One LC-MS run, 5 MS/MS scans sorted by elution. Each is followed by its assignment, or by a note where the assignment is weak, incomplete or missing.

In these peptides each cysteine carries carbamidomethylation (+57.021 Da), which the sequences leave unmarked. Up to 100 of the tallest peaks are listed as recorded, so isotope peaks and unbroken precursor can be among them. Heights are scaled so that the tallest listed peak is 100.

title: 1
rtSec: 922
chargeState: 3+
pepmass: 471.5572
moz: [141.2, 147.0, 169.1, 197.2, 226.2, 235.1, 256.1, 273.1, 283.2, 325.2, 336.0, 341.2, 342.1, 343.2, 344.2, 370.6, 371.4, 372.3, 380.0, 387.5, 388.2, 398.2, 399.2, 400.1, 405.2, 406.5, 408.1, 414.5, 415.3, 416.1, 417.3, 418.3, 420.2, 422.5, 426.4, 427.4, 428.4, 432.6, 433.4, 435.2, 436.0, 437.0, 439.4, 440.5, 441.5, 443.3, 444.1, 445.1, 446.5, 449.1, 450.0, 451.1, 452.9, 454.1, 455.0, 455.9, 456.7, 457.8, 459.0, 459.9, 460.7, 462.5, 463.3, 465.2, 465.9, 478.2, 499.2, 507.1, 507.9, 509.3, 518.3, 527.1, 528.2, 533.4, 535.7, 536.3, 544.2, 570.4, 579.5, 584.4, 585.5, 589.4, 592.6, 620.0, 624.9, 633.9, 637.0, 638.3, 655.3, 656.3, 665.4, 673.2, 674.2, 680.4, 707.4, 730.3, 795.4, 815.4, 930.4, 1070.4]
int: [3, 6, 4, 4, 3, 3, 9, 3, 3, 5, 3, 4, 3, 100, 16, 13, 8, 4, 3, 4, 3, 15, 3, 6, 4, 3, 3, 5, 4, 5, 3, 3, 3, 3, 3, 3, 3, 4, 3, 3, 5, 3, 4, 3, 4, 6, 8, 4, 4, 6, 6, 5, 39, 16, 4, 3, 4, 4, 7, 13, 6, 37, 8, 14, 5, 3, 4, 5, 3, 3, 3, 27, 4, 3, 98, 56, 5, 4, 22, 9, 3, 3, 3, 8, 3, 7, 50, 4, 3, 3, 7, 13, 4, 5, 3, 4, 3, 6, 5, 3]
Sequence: (+26)-GGDCQEGPKDPVK
Probability correct: 0.85
Runners-up: something else, probability 0.15
Precursor mass error: +6.8 ppm
Cleavages seen: 9 of 12
Peak identities: 343.2 y3, 535.7 b10++, 637.0 y11++, 527.1 b5-NH3 or b10-H2O++, 579.5 y10++, 398.2 b4-H2O, 370.6 y7++, 673.2 b6, 584.4 b11++, 256.1 b3, 147.0 y1, 416.1 b4, 544.2 b5, 674.2 b6 M+1, 730.3 b7, 141.2 b2, 399.2 b4-H2O M+1, 1070.4 b10

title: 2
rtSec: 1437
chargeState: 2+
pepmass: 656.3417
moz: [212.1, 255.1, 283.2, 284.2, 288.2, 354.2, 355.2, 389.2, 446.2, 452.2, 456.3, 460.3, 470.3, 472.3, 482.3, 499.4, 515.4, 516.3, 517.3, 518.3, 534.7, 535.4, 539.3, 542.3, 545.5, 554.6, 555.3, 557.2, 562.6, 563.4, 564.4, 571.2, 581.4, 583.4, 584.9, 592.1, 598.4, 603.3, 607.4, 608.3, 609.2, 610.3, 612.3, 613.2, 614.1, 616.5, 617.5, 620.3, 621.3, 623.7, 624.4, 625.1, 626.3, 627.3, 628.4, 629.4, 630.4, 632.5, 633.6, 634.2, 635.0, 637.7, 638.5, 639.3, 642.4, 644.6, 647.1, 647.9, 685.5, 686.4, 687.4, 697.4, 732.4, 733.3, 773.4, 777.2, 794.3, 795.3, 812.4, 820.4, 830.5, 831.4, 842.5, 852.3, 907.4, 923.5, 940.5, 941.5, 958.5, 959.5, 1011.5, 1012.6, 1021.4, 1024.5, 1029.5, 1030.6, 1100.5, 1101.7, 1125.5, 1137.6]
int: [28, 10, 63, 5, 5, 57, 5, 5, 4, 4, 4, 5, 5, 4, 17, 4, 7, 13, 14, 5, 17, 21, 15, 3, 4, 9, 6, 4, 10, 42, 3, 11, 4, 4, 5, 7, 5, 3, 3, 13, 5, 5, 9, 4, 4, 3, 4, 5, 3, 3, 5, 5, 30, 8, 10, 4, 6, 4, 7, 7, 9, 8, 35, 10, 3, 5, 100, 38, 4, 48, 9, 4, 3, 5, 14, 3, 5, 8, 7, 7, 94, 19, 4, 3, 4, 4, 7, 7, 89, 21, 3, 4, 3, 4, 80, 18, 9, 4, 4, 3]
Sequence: (+26)-NAAAQGSPEATLR
Probability correct: 0.90
Precursor mass error: +8.4 ppm
Cleavages seen: 10 of 12
Peak identities: 647.1 precursor-H2O++, 830.5 y8, 958.5 y9, 1029.5 y10, 283.2 b3, 354.2 b4, 686.4 y6, 626.3 b7, 212.1 b2, 959.5 y9 M+1, 831.4 y8 M+1, 1030.6 y10 M+1, 482.3 b5, 539.3 b6, 773.4 y7, 608.3 b7-H2O, 255.1 a3, 1100.5 y11, 687.4 y6 M+1, 627.3 b7 M+1, 812.4 y8-H2O, 940.5 y9-H2O, 389.2 y3, 355.2 b4 M+1, 288.2 y2, 460.3 y4, 923.5 b10, 1024.5 b11, 852.3 b9, 1011.5 y10-H2O, 1137.6 b12

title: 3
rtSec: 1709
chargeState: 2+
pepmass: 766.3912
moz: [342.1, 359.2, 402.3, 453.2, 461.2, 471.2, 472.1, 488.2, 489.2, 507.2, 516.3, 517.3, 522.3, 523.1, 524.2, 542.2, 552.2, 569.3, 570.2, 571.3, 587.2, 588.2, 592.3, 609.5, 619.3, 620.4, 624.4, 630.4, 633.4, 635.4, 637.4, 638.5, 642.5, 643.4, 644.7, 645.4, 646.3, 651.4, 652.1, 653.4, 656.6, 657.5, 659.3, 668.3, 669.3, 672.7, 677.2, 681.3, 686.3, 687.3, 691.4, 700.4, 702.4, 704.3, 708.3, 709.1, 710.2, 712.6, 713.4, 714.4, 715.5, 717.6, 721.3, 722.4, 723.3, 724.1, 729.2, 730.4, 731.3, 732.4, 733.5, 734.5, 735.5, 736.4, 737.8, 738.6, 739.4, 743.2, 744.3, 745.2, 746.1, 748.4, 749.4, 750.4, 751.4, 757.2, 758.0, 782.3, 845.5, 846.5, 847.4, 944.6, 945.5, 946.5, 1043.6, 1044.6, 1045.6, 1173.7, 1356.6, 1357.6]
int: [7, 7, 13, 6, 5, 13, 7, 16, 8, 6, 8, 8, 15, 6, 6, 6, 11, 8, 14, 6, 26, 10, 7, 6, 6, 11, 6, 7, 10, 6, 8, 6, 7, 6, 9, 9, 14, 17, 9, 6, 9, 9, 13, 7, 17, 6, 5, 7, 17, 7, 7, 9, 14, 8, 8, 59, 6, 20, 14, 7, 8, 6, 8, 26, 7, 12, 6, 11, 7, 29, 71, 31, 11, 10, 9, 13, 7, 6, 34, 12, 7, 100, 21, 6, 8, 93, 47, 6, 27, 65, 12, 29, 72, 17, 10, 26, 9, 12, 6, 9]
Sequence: DNEEVVLSEN(deam)KVR
Probability correct: 0.95
Precursor mass error: +10.0 ppm
Cleavages seen: 11 of 12
Peak identities: 757.2 precursor-H2O++, 945.5 y8, 733.5 y6, 846.5 y7, 709.1 y12++, 734.5 y6 M+1, 1044.6 y9, 587.2 b5, 946.5 y8 M+1, 686.3 b6, 669.3 b6-NH3, 488.2 b4, 570.2 b5-NH3, 646.3 y5, 402.3 y3, 471.2 b4-NH3, 847.4 y7 M+1, 1173.7 y10, 588.2 b5 M+1, 1357.6 b12, 652.1 y11++, 1045.6 y9 M+1, 517.3 y4, 569.3 b5-H2O, 342.1 b3-NH3, 687.3 b6 M+1, 359.2 b3, 668.3 b6-H2O, 571.3 b5-NH3 M+1, 782.3 b7-NH3

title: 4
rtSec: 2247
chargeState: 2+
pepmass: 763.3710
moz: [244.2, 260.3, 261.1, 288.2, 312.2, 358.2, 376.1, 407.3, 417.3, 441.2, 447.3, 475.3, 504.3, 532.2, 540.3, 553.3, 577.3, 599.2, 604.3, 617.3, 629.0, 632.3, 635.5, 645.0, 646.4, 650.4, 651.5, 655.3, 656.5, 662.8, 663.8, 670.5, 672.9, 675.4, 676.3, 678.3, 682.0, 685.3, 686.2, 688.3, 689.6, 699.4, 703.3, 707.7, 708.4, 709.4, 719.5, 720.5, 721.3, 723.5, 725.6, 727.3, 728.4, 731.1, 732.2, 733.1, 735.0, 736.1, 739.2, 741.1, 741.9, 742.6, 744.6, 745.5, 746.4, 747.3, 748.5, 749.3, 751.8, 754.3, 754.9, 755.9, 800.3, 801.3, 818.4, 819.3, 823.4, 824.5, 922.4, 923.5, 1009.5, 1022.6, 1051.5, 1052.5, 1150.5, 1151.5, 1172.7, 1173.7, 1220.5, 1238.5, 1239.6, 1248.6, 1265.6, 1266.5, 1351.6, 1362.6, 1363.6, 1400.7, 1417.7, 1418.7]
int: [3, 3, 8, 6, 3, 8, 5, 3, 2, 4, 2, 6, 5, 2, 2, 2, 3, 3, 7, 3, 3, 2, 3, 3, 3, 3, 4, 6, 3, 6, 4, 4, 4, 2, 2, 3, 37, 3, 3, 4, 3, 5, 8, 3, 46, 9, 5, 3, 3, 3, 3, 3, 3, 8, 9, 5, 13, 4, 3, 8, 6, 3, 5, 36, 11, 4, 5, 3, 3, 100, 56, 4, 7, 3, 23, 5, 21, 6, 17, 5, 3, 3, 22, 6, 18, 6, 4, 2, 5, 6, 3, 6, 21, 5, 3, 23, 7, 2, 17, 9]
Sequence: (+26)-HPDVEVDGFSELR
Probability correct: 0.80
Runners-up: something else, probability 0.20
Peak identities: 754.3 precursor-H2O++, 708.4 y6, 682.0 y12++, 818.4 b7, 1362.6 y12, 1051.5 y9, 1265.6 y11, 823.4 y7, 1150.5 y10, 922.4 y8, 709.4 y6 M+1, 261.1 b2, 703.3 b6, 358.2 b3-H2O, 604.3 b5, 1363.6 y12 M+1, 800.3 b7-H2O, 475.3 b4, 1151.5 y10 M+1, 824.5 y7 M+1, 1238.5 b11, 1052.5 y9 M+1, 288.2 y2, 1248.6 y11-NH3, 376.1 b3, 1220.5 b11-H2O, 1266.5 y11 M+1, 504.3 y4, 819.3 b7 M+1, 923.5 y8 M+1, 651.5 y5, 801.3 b7-H2O M+1, 1351.6 b12, 1022.6 b9, 685.3 b6-H2O, 1239.6 b11 M+1, 447.3 a4, 417.3 y3

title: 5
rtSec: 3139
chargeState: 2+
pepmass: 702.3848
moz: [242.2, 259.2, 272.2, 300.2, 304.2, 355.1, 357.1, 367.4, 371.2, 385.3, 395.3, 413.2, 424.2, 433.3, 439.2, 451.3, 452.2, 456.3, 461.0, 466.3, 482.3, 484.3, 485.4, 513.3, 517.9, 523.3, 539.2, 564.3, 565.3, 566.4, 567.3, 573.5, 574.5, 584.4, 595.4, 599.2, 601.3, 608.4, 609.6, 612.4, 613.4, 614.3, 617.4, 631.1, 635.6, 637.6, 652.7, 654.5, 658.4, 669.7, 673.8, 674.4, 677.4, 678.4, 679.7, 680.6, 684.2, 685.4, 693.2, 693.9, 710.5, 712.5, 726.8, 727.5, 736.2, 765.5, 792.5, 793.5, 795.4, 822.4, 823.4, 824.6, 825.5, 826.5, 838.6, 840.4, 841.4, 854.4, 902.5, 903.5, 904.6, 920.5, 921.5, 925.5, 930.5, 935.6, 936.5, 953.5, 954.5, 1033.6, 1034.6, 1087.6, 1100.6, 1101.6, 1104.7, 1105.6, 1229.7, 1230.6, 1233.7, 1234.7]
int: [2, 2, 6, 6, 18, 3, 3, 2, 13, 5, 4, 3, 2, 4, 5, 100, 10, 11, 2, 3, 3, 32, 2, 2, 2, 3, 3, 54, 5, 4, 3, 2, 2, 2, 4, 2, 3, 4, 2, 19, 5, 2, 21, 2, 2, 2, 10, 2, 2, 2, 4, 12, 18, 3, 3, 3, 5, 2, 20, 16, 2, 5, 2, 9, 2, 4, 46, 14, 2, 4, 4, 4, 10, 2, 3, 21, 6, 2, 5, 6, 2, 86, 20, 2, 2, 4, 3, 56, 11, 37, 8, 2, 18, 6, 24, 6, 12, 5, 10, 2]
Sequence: VAEALQDLLFER
Probability correct: 0.99
Precursor mass error: +6.7 ppm
Cleavages seen: 10 of 11
Peptide ends: one end was not made by the enzyme
Peak identities: 451.3 y3, 920.5 y7, 953.5 b9, 564.3 y4, 792.5 y6, 1033.6 y8, 484.3 b5, 1104.7 y9, 617.4 y10++, 840.4 b8, 693.2 precursor-H2O++, 921.5 y7 M+1, 612.4 b6, 304.2 y2, 677.4 y5, 1100.6 b10, 793.5 y6 M+1, 371.2 b4, 1229.7 b11, 456.3 a5, 954.5 b9 M+1, 1233.7 y10, 452.2 y3 M+1, 727.5 b7, 1034.6 y8 M+1, 1105.6 y9 M+1, 1101.6 b10 M+1, 272.2 a3, 300.2 b3, 841.4 b8 M+1, 903.5 y7-NH3, 902.5 y7-H2O, 1230.6 b11 M+1, 565.3 y4 M+1, 613.4 b6 M+1, 823.4 b8-NH3, 433.3 y3-H2O, 935.6 b9-H2O, 822.4 b8-H2O, 595.4 b6-NH3, 678.4 y5 M+1, 466.3 b5-H2O, 584.4 a6, 904.6 y7-NH3 M+1, 1087.6 y9-NH3, 1234.7 y10 M+1, 485.4 b5 M+1

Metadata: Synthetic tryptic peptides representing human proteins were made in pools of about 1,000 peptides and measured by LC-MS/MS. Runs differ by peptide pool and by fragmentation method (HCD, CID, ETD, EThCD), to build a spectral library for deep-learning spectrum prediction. Recorded for this sample: run type: standard; material: synthetic tryptic peptide pool. The fragmentation method was CID, and the measurements were made on Orbitrap Fusion ETD. The fragment scans are low resolution (about ±0.5 m/z). Origin: chemical peptide synthesis.